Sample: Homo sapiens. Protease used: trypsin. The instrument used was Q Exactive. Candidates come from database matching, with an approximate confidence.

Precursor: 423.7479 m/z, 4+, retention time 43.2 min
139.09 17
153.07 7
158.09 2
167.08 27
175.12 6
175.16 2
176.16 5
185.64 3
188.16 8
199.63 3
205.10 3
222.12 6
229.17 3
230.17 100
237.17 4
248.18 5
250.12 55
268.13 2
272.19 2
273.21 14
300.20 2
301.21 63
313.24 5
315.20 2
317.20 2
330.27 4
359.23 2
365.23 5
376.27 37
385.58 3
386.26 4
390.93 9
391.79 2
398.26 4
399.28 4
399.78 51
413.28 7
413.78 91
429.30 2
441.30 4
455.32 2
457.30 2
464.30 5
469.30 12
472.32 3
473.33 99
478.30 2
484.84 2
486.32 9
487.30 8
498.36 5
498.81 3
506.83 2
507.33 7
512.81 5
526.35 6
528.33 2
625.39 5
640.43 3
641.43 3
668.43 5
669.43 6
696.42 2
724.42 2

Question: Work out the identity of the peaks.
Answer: 376.27 y1+; 473.33 y2+; 237.17 y2++; 301.21 b1+; 398.26 b2+; 469.30 b3+; 413.78 b4++; 478.30 b5++; 455.32 y2-H2O+; 512.81 b6-H3PO4++; 273.21 a1+; 441.30 a3+; 429.30 internal-AK[TMT6plex]; 487.30 internal-K[TMT6plex]E; 526.35 internal-PAK[TMT6plex]; 230.17 tag ion

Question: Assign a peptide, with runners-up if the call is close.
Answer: [TMT6plex]-APAK[TMT6plex]ES[Phospho]PPK[TMT6plex], 0.99